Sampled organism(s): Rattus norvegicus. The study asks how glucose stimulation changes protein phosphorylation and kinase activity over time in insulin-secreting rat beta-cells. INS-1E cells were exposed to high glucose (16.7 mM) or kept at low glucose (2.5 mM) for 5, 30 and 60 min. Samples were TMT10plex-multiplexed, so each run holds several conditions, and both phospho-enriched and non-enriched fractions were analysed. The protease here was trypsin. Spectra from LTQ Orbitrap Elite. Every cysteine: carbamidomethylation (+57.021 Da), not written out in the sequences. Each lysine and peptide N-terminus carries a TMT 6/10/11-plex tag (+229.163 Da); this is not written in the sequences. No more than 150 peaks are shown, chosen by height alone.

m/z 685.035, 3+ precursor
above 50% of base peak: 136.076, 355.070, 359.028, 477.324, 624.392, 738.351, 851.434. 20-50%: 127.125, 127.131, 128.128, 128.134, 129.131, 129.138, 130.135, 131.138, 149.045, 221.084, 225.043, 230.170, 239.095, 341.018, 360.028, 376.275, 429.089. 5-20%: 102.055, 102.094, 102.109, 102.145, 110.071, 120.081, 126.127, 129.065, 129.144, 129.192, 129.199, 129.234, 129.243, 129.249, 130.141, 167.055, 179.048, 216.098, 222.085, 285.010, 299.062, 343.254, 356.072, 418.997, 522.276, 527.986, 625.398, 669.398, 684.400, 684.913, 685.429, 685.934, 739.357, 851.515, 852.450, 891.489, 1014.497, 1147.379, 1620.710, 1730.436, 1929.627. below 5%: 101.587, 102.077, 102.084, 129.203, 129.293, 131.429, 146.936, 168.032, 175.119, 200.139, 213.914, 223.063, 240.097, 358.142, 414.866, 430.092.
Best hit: EYTDIYSTNIFTK
Certainty: 0.99
PTMs: only the fixed ones | Molecular formula: C89[13C]8H147N17[15N]2O29 | Calculated mass: 2052.0821 Da | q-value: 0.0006 | Protein match: Arylsulfatase B (Arsb, P50430) | Taxon: Rattus norvegicus
Ion assignments:
376.275,y1
477.324,y2
624.392,y3
851.515,y5
522.276,b2
738.351,b4
851.434,b5
1014.497,b6
102.055,E immonium
120.081,F immonium
136.076,Y immonium
230.170,intact tag
126.127,reporter
127.125,reporter
127.131,reporter
128.128,reporter
128.134,reporter
129.131,reporter
129.138,reporter
129.144,reporter
130.135,reporter
130.141,reporter
131.138,reporter
625.398,y3 isotope
739.357,b4 isotope